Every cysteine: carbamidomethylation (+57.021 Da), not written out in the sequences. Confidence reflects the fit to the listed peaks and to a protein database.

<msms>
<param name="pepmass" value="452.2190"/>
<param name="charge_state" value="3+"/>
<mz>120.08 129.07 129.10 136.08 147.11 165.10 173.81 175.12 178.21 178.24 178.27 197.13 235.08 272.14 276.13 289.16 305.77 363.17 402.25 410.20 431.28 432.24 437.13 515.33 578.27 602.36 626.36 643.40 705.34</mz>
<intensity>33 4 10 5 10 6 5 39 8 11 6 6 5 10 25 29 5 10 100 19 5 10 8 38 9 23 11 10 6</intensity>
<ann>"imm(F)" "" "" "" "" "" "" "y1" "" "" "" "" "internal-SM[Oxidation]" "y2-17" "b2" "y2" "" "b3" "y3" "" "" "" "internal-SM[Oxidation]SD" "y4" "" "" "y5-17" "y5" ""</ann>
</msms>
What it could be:
1. FQSM[Oxidation]SDQIINR, probability 99%
Monoisotopic mass: 1353.6347 Da; Precursor mass error: +0.3 ppm; Intensity explained: 68%

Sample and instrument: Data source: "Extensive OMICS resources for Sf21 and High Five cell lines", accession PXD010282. The study covers Spodoptera frugiperda and Trichoplusia ni. Sample details: strain: High Five; material: cells; extract: tryptic peptides, high pH reversed-phase prefractionated; method: MaxQuant Andromeda peak list, HCD FTMS. Digestion: trypsin. Fragments with a clear isotope pattern were recalculated as singly charged ions.